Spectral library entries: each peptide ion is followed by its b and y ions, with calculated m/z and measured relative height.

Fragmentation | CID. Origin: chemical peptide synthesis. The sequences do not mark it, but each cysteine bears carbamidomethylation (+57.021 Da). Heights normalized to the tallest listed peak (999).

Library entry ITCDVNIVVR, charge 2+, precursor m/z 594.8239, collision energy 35
mz 175.119, y 50, id y1+
mz 215.139, y 110, id b2+
mz 274.187, y 110, id y2+
mz 300.695, y 30, id y5++
mz 373.256, y 290, id y3+
mz 375.170, y 40, id b3+
mz 486.340, y 70, id y4+
mz 487.758, y 999, id y8++
mz 490.197, y 90, id b4+
mz 538.282, y 519, id y9++
mz 589.265, y 30, id b5+
mz 600.383, y 270, id y5+
mz 699.451, y 160, id y6+
mz 703.308, y 50, id b6+
mz 814.478, y 320, id y7+
mz 816.392, y 150, id b7+
mz 915.460, y 100, id b8+
mz 974.509, y 689, id y8+
mz 1014.529, y 100, id b9+
mz 1075.556, y 50, id y9+

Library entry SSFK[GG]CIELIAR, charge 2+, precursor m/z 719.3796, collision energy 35
mz 246.156, y 280, id y2+
mz 322.140, y 10, id b3+
mz 357.729, y 40, id y6++
mz 359.240, y 310, id y3+
mz 362.658, y 10, id b5++
mz 419.200, y 20, id b6++
mz 472.324, y 400, id y4+
mz 540.263, y 30, id b8++
mz 558.813, y 529, id y8++
mz 564.278, y 300, id b4+
mz 601.367, y 509, id y5+
mz 632.348, y 729, id y9++
mz 675.864, y 310, id y10++
mz 714.451, y 70, id y6+
mz 724.308, y 40, id b5+
mz 837.392, y 290, id b6+
mz 874.482, y 999, id y7+
mz 966.435, y 200, id b7+
mz 1079.519, y 160, id b8+
mz 1116.619, y 140, id y8+
mz 1192.603, y 300, id b9+
mz 1263.688, y 150, id y9+

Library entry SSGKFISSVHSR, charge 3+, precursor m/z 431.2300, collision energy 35
mz 175.071, y 106, id b2+
mz 200.109, y 276, id y3++
mz 232.093, y 42, id b3+
mz 249.643, y 85, id y4++
mz 262.151, y 234, id y2+
mz 293.159, y 553, id y5++
mz 310.674, y 42, id b6++
mz 336.675, y 276, id y6++
mz 354.190, y 85, id b7++
mz 360.188, y 64, id b4+
mz 393.217, y 298, id y7++
mz 397.706, y 85, id b8++
mz 399.210, y 999, id y3+
mz 447.240, y 42, id b9++
mz 466.751, y 446, id y8++
mz 498.278, y 213, id y4+
mz 507.256, y 106, id b5+
mz 515.769, y 149, id b10++
mz 530.799, y 361, id y9++
mz 559.285, y 680, id b11++
mz 585.310, y 191, id y5+
mz 602.825, y 106, id y11++
mz 620.340, y 149, id b6+
mz 672.342, y 276, id y6+
mz 707.372, y 42, id b7+
mz 785.426, y 42, id y7+
mz 794.404, y 128, id b8+
mz 893.473, y 64, id b9+
mz 932.495, y 21, id y8+

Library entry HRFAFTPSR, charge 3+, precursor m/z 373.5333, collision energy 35
mz 147.587, y 20, id b2++
mz 175.119, y 50, id y1+
mz 180.106, y 130, id y3++
mz 221.121, y 40, id b3++
mz 230.629, y 50, id y4++
mz 256.640, y 110, id b4++
mz 262.151, y 60, id y2+
mz 294.167, y 40, id b2+
mz 330.174, y 290, id b5++
mz 359.204, y 999, id y3+
mz 380.698, y 190, id b6++
mz 460.251, y 160, id y4+
mz 472.741, y 20, id b8++
mz 491.267, y 40, id y8++
mz 512.273, y 90, id b4+
mz 607.320, y 40, id y5+
mz 659.341, y 110, id b5+
mz 760.389, y 20, id b6+

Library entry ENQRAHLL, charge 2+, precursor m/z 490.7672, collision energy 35
mz 244.093, y 10, id b2+
mz 245.186, y 130, id y2+
mz 368.678, y 519, id b6++
mz 382.245, y 50, id y3+
mz 425.220, y 999, id b7++
mz 426.246, y 340, id y7++
mz 453.282, y 40, id y4+
mz 528.253, y 30, id b4+
mz 599.290, y 70, id b5+
mz 609.383, y 30, id y5+
mz 736.349, y 290, id b6+
mz 737.442, y 120, id y6+

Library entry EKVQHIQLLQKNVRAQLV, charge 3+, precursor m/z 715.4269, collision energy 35
mz 357.213, y 80, id b3+
mz 400.243, y 160, id y7++
mz 430.266, y 80, id y4+
mz 464.290, y 40, id y8++
mz 528.320, y 40, id y9++
mz 584.862, y 80, id y10++
mz 586.367, y 120, id y5+
mz 609.354, y 120, id b10++
mz 622.331, y 240, id b5+
mz 641.404, y 240, id y11++
mz 673.401, y 80, id b11++
mz 685.436, y 120, id y6+
mz 705.433, y 160, id y12++
mz 735.415, y 999, id b6+
mz 761.975, y 280, id y13++
mz 779.957, y 80, id b13++
mz 799.478, y 400, id y7+
mz 830.504, y 559, id y14++
mz 894.534, y 240, id y15++
mz 927.573, y 160, id y8+
mz 944.068, y 639, id y16++
mz 957.555, y 320, id b16++
mz 1014.097, y 120, id b17++
mz 1055.632, y 120, id y9+

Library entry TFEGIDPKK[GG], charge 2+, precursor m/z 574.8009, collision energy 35
mz 249.123, y 180, id b2+
mz 261.156, y 70, id y1+
mz 357.711, y 10, id y5++
mz 378.166, y 110, id b3+
mz 389.251, y 40, id y2+
mz 435.187, y 60, id b4+
mz 450.743, y 110, id y7++
mz 486.303, y 999, id y3+
mz 524.277, y 30, id y8++
mz 548.271, y 180, id b5+
mz 601.330, y 350, id y4+
mz 663.298, y 450, id b6+
mz 714.414, y 80, id y5+
mz 771.436, y 360, id y6+
mz 888.446, y 80, id b8+
mz 900.479, y 360, id y7+

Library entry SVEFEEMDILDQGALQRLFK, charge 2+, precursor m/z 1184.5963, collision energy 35
mz 407.265, y 20, id y3+
mz 463.219, y 10, id b4+
mz 563.366, y 60, id y4+
mz 588.330, y 10, id y10++
mz 592.261, y 20, id b5+
mz 691.425, y 60, id y5+
mz 701.414, y 30, id y12++
mz 721.304, y 40, id b6+
mz 758.928, y 20, id y13++
mz 804.509, y 110, id y6+
mz 824.448, y 50, id y14++
mz 852.344, y 30, id b7+
mz 875.546, y 50, id y7+
mz 888.969, y 80, id y15++
mz 932.568, y 240, id y8+
mz 953.491, y 40, id y16++
mz 967.371, y 130, id b8+
mz 981.467, y 20, id b17++
mz 1027.025, y 120, id y17++
mz 1060.626, y 999, id y9+
mz 1080.455, y 120, id b9+
mz 1091.546, y 100, id y18++
mz 1111.544, y 30, id b19++
mz 1141.080, y 20, id y19++
mz 1175.653, y 140, id y10+
mz 1193.539, y 30, id b10+
mz 1288.737, y 280, id y11+
mz 1308.566, y 70, id b11+
mz 1401.821, y 370, id y12+
mz 1436.625, y 10, id b12+
mz 1493.646, y 20, id b13+
mz 1516.848, y 150, id y13+
mz 1564.684, y 10, id b14+
mz 1647.889, y 90, id y14+
mz 1776.931, y 50, id y15+
mz 1905.974, y 20, id y16+
mz 1961.927, y 30, id b17+